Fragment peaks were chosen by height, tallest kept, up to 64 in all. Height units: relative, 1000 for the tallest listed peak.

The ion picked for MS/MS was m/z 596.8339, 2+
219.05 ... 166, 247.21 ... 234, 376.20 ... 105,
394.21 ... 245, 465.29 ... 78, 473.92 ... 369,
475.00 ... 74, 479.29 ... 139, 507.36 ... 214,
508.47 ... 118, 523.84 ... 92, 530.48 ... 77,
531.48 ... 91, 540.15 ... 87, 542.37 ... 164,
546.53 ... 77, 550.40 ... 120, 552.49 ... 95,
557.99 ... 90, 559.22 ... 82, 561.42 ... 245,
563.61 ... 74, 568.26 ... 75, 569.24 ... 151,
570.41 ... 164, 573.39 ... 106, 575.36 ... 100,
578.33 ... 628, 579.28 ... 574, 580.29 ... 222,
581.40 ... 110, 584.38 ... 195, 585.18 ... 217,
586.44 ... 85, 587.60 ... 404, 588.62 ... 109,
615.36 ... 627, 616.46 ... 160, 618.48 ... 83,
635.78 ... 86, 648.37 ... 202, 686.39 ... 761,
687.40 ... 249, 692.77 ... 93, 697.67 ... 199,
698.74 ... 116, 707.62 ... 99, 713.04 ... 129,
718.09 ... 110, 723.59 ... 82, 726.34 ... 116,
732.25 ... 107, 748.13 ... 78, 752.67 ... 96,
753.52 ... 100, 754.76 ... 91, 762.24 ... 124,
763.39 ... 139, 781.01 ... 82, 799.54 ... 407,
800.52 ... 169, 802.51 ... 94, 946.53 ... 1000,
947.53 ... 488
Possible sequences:
1) FVFIAPEELK - probable, 90%
PTMs: none
Theoretical neutral mass: 1191.6540 Da
Error: -0.6 ppm
Intensity explained: 51%
Taxon: Clostridioides difficile
Neutral mass: 1191.653 Da
Fragment ions:
mz,ion
615.36,y5
686.39,y6
799.54,y7
946.53,y8
473.92,y8^2
247.21,b2
394.21,b3
507.36,b4
578.33,b5
376.20,b3-H2O
479.29,a4
587.60,precursor-H2O^2
616.46,y5+i
687.40,y6+i
800.52,y7+i
947.53,y8+i

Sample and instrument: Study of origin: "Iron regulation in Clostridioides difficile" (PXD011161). The analysed material came from Clostridioides difficile 050-P50-2011. Experimental condition: material: cells (cytoplasmic proteome); genotype: wild type; treatment: low iron; dose: 0.2 µM iron; time: exponential growth phase; medium: Clostridium difficile minimal medium (CDMM). Digested with trypsin. MS/MS on LTQ Orbitrap Elite, fragmentation by CID. Fragment masses are of low resolution, good to about 0.5 m/z.